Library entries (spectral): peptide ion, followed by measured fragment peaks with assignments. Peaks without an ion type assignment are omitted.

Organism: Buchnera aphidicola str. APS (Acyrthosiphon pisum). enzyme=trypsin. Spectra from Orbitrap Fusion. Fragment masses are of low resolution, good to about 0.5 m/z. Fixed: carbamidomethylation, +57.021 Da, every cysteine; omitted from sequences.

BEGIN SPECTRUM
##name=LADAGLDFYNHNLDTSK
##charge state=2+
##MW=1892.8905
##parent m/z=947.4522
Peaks
120.2: 43 "immonium F"; 136.1: 76 "immonium Y"; 147.1: 100 "y1"; 157.1: 79 "a2"; 185.2: 70 "b2"
300.2: 100 "b3"; 563.4: 56 "y5"; 677.6: 67 "y11++ or y6"; 814.5: 62 "y7"; 1091.6: 40 "y9"
1238.8: 40 "y10"
END SPECTRUM
Posterior probability: 99%

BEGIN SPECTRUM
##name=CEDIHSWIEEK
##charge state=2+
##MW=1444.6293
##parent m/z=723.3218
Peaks
129.1: 100 "y1-H2O"; 147.1: 44 "y1"; 159.1: 25 "immonium W"; 276.2: 24 "y2"; 405.2: 60 "y3"
464.7: 19 "y7++ or b7++"; 518.5: 22 "y4"; 791.5: 26 "y6"; 928.5: 41 "y7"
END SPECTRUM
Posterior probability: 99%

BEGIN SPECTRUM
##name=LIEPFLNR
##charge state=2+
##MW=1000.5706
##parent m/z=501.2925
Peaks
120.2: 35 "immonium F"; 157.1: 31 "y1-H2O"; 175.1: 18 "y1"; 199.1: 96 "a2"; 227.1: 34 "b2"
289.2: 15 "y2"; 328.2: 8 "a3"; 339.3: 8 "b3-NH3"; 385.2: 9 "y3-NH3"; 402.1: 13 "y3"
549.4: 16 "y4"; 629.4: 11 "y5-NH3"; 646.4: 100 "y5"; 647.3: 14 "y5 isotope"; 757.4: 16 "y6-H2O"
775.4: 56 "y6"; 776.4: 16 "y6 isotope"
END SPECTRUM
Posterior probability: 99%

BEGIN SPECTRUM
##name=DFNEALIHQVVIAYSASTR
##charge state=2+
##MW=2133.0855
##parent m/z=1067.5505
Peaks
120.1: 44 "immonium F"; 175.1: 48 "y1"; 235.2: 62 "a2"; 377.2: 62 "b3"; 484.4: 49 "y9++"
506.3: 80 "b4"; 521.4: 43 "y5"; 577.3: 97 "b5"; 684.3: 56 "y6"; 690.3: 58 "b6"
755.5: 57 "y7"; 868.6: 100 "y8"; 879.7: 41 "y16++"; 940.6: 50 "b8"; 967.6: 92 "y9"
968.6: 59 "y9 isotope"; 1194.7: 61 "y11"; 1331.8: 99 "y12"; 1332.8: 90 "y12 isotope"
END SPECTRUM
Posterior probability: 99%

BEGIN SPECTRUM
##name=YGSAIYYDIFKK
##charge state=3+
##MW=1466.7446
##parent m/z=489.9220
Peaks
120.1: 11 "immonium F"; 136.1: 100 "immonium Y"; 147.1: 19 "y1"; 193.2: 7 "a2"; 275.2: 9 "y2"
351.2: 6 "a4"; 379.3: 7 "b4"; 422.4: 9 "y3"; 535.4: 7 "y4"; 650.5: 11 "y5"
813.5: 15 "y6"; 814.5: 5 "y6 isotope"; 976.6: 16 "y7"; 977.6: 6 "y7 isotope"
END SPECTRUM
Posterior probability: 99%